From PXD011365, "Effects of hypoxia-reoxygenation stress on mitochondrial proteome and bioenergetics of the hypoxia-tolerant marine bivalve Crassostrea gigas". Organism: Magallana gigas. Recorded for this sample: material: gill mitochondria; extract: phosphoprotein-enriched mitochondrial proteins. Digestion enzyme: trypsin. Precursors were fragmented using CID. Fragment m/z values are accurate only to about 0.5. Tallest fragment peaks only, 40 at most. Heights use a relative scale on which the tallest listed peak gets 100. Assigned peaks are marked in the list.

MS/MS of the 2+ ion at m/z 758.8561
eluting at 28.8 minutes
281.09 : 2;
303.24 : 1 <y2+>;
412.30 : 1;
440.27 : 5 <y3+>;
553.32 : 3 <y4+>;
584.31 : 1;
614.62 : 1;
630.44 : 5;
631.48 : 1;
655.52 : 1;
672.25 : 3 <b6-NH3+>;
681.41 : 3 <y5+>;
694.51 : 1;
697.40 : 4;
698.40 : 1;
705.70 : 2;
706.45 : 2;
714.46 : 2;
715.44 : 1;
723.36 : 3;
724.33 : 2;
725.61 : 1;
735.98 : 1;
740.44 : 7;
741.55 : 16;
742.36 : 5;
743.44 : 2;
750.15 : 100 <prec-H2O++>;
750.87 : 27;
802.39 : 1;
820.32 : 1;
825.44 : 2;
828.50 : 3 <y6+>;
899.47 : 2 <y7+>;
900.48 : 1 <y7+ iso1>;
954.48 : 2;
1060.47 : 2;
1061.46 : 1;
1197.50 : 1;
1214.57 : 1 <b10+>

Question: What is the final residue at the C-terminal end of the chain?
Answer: That is arginine (R).

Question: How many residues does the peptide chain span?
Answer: 12 residues in total.

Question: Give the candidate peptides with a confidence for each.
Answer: QC[Carbamidomethyl]NSQAFQIHQR, probability 0.99